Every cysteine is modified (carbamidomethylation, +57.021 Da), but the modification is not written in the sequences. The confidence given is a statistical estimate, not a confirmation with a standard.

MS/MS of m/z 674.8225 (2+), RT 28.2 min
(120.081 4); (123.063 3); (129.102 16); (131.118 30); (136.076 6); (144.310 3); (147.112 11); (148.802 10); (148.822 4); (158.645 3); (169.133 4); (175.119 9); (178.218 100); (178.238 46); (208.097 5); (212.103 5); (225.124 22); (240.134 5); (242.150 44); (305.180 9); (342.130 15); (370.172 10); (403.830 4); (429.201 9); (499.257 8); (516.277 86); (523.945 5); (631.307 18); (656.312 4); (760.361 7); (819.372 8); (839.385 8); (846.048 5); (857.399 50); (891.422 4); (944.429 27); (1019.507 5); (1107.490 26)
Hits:
* IQYSPEDPNSAK | 99%
Modifications: none
Formula: C58H89N15O22
Precursor error: -0.2 ppm
Bond coverage: 7 of 11
Assigned peaks: y1-18 at 129.102; imm(Y) at 136.076; y1 at 147.112; internal PN at 212.103; b2-17 at 225.124; b2 at 242.150; y3 at 305.180; internal PED at 342.130; internal PNSA at 370.172; y8^2 at 429.201; y5-17 at 499.257; y5 at 516.277; y6 at 631.307; y8-18 at 839.385; y8 at 857.399; y9 at 944.429; y10 at 1107.490

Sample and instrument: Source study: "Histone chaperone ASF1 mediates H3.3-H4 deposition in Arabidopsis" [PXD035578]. The sample material stems from Arabidopsis thaliana. The study asks whether the Arabidopsis histone chaperone ASF1 works with the HIRA (H3.3) or CAF-1 (H3.1) deposition pathway. Immunoprecipitation-mass spectrometry of tagged ASF1A and ASF1B from inflorescences identified interacting proteins, alongside genetic, chromatin and transcriptomic analyses of asf1 mutants. Experimental condition: strain: Col-0; method: IP-MS, 140 min gradient, Orbitrap. The peptides result from digestion with trypsin. These are HCD spectra.